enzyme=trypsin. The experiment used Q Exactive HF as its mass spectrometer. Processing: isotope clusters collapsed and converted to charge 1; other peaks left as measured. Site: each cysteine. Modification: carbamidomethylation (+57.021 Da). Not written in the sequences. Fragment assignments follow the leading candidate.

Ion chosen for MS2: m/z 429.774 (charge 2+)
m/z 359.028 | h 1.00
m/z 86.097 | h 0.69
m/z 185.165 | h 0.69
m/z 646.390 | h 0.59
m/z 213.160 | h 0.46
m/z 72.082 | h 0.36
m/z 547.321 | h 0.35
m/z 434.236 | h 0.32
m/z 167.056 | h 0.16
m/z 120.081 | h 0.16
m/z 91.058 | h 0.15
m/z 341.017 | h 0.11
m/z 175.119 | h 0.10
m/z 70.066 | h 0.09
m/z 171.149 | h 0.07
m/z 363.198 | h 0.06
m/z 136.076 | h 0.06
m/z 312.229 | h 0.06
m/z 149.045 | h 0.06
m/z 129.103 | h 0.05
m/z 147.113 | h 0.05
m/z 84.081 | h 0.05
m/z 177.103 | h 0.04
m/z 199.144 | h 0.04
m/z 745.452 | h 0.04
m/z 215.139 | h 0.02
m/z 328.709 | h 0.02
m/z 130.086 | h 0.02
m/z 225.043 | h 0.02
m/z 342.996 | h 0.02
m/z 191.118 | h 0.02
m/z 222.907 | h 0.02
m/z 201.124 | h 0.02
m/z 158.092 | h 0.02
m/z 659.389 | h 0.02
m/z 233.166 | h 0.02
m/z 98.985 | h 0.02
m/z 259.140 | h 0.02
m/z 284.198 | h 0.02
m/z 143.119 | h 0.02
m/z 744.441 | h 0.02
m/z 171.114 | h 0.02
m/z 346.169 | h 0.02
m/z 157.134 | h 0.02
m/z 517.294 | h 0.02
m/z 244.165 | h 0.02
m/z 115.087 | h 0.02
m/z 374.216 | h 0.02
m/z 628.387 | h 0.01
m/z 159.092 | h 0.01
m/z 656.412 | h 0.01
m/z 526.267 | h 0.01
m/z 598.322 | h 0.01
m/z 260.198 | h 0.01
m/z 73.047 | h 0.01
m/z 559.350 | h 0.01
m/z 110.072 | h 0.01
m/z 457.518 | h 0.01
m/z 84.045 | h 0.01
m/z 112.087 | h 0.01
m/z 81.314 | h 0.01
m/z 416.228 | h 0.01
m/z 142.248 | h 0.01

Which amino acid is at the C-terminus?
The residue is arginine (R).

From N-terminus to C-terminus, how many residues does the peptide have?
The peptide is 8 residues long.

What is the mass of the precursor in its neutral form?
857.533 Da, obtained as 2 × (m/z − 1.00728).

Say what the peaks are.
{"immonium V": 72.082, "immonium L/I": 86.097, "immonium R-NH3": 112.087, "y1-NH3": 158.092, "VV-CO internal": 171.149, "y1": 175.119, "a2": 185.165, "VV internal": 199.144, "b2": 213.160, "y2-NH3": 259.140, "VLA internal": 284.198, "b3": 312.229, "y3-NH3": 346.169, "y3": 363.198, "y4-H2O": 416.228, "y4": 434.236, "y5": 547.321, "y6": 646.390, "y7": 745.452}

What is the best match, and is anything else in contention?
{"LVVLASTR": "99%"}

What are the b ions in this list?
b2 and b3.